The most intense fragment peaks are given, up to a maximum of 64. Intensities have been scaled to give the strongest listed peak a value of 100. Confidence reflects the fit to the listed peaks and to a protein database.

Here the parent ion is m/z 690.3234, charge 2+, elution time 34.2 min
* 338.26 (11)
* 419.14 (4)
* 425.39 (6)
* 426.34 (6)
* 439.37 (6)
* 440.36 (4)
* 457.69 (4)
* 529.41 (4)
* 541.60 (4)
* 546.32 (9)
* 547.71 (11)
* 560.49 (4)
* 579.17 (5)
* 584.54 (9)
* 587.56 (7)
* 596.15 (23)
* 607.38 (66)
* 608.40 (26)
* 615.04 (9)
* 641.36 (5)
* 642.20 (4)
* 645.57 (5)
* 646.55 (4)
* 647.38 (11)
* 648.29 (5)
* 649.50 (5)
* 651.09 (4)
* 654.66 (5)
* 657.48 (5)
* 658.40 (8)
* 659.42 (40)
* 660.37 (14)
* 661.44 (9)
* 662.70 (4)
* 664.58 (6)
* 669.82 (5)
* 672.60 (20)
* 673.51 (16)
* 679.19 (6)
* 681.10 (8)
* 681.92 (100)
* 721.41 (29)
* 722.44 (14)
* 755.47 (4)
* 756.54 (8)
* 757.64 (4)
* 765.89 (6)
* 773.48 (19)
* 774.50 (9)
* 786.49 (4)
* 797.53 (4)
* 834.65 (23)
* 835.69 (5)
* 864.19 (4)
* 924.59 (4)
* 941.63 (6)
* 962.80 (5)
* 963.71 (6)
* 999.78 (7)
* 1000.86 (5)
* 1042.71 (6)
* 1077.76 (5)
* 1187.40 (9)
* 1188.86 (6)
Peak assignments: 338.26 y2+ | 439.37 y3+ | 607.38 y5+ | 721.41 y6+ | 834.65 y7+ | 596.15 y10++ | 546.32 b4+ | 659.42 b5+ | 773.48 b6+ | 941.63 b8+ | 1042.71 b9+ | 529.41 b4-NH3+ | 641.36 b5-H2O+ | 755.47 b6-H2O+ | 608.40 y5+ iso1 | 660.37 b5+ iso1 | 722.44 y6+ iso1 | 774.50 b6+ iso1 | 835.69 y7+ iso1
Interpretation: (ac)-M(ox)NNQLNPATYR (confidence 0.99)
Molecular formula: C57H90N18O20S
Calculated mass: 1378.6299 Da
Precursor error: +1.7 ppm
Backbone bonds with an ion: 6 of 10
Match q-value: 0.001
From protein: LD15904p (pzg, Q9VP57)
Precursor neutral mass: 1378.632 Da
Residues the ladder does not order: N2-Q4, P7-A8, Y10-R11

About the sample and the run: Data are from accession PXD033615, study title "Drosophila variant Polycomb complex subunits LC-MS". Taxonomy: Drosophila melanogaster. Affinity purification mass spectrometry of crosslinked Polycomb complex subunits from Drosophila embryo nuclei was used to identify alternative PRC2 forms and variant PRC1 complexes. Tagged bait proteins were purified with BioTAP-XL tandem affinity purification or a split-tag approach that requires two subunits to be tagged at once. Digestion protease: trypsin. Note that fragmentation was by CID. Fragment masses are of low resolution, good to about 0.5 m/z.